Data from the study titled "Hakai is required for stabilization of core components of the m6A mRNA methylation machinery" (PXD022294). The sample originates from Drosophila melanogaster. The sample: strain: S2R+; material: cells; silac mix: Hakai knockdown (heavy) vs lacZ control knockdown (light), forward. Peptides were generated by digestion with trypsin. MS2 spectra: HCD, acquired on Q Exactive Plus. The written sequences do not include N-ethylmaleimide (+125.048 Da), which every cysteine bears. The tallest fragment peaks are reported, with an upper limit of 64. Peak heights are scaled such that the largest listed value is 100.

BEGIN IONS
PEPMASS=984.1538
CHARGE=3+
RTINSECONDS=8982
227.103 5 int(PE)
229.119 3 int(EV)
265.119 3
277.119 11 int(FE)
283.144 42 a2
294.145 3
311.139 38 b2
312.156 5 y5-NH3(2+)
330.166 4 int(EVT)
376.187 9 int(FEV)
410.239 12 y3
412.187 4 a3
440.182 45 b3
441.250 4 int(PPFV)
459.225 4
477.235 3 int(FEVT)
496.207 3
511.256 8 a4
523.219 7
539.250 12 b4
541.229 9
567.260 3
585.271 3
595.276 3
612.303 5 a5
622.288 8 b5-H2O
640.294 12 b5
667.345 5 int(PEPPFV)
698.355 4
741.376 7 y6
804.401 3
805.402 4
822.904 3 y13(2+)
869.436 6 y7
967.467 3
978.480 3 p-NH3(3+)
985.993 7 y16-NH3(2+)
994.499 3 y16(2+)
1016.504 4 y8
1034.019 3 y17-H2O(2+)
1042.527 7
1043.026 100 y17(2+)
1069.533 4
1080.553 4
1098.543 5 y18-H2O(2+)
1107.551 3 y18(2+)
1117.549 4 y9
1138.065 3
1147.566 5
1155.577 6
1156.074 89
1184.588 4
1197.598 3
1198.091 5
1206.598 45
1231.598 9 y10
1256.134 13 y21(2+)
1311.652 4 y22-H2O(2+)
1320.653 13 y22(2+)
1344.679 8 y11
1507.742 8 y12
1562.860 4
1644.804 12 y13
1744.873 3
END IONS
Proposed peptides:
* YFEVTPEPPFVHYINTFQTTEPQR[Label:13C(6)15N(4)] (99%)
Molecular formula: C132[13C]6H194N28[15N]4O40; Calculated mass: 2949.4213 Da; Bonds covered: 16 of 23; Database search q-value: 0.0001; Protein: Coronin (coro, A0A0B4KEJ7); Protein positions: 291-314; Protein's organism: Drosophila melanogaster; Stretches of unproven order: Y1-F2, P9-V11, T19-E21, P22-R24